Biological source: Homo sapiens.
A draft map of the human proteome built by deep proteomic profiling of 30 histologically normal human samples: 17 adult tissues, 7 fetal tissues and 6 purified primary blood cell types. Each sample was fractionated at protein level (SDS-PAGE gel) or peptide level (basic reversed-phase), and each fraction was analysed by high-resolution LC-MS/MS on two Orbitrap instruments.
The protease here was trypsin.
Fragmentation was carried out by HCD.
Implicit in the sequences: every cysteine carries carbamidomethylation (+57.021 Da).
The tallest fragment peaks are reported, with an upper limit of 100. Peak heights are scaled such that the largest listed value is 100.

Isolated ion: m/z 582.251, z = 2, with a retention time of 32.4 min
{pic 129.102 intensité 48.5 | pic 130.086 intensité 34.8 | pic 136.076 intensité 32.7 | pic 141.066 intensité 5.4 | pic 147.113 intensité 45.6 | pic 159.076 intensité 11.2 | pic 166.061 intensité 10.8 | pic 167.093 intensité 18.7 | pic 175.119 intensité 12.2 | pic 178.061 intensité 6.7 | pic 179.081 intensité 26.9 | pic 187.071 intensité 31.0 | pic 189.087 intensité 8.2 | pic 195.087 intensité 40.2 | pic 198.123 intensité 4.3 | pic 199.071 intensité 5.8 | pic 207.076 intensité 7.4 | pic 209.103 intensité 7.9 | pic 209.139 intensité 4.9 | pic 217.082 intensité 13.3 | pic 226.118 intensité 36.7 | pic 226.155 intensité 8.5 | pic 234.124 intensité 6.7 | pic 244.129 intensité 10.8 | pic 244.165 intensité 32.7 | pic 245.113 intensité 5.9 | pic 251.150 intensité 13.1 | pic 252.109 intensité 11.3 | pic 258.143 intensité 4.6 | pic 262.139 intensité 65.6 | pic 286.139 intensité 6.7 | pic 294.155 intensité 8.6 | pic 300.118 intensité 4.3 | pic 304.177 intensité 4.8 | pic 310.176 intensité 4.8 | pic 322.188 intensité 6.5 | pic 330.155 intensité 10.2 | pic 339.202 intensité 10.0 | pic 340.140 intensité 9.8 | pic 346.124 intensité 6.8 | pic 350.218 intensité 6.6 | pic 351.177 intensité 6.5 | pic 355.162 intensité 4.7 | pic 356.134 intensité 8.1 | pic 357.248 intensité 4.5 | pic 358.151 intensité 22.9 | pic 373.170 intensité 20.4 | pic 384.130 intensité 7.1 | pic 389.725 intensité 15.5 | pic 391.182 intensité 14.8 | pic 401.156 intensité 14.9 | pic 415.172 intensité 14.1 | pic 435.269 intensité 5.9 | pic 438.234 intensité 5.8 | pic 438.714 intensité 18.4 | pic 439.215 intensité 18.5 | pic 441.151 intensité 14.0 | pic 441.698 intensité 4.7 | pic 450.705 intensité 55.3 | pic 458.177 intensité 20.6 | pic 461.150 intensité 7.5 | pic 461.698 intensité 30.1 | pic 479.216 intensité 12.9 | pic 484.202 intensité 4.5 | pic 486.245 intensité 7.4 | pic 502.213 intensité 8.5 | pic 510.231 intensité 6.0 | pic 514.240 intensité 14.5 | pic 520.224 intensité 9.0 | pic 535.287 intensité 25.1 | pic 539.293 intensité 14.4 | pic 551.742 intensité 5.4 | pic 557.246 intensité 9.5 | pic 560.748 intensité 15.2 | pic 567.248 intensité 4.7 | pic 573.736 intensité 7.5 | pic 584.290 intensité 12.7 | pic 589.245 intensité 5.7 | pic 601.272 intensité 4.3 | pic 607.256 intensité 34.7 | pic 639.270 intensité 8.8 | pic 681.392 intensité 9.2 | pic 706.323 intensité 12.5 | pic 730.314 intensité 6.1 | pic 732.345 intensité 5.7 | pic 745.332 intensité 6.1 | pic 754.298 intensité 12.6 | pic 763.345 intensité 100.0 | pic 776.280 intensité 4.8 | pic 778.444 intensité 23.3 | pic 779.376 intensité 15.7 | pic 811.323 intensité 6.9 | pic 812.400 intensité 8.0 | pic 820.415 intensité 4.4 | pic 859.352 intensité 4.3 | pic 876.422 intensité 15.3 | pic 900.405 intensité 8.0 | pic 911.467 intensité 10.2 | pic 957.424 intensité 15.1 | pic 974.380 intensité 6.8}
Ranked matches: {"[+43.0058]-YGHGVSEEDK": 0.99}
Modifications: carbamylation on the N-terminus
Monoisotopic mass: 1162.4891 Da
Share of listed intensity explained: 53%
Bonds covered: 9 of 9
Organism: Homo sapiens
Neutral mass: 1162.487 Da
Residues the ladder does not order: none
Interpreted peaks:
763.345 y7
262.139 y2
450.705 y8++
129.102 y1-H2O
147.113 y1
195.087 internal GH
130.086 y1-NH3
607.256 y5
136.076 Imm-Y
179.081 a1
458.177 b4
373.170 y3-H2O
167.093 internal GH-CO
957.424 y9
401.156 b3
391.182 y3
217.082 internal SE
479.216 y9++
706.323 y6
252.109 internal GHG
244.129 y2-H2O
557.246 b5
520.224 y4
294.155 internal HGV
502.213 y4-H2O
189.087 internal SE-CO
900.405 y8
573.736 parent-NH3++
461.150 internal SEED
207.076 b1
346.124 internal SEE
351.177 internal GHGV
745.332 y7-H2O
245.113 y2-NH3
199.071 internal SE-H2O
589.245 y5-H2O
441.698 y8-H2O++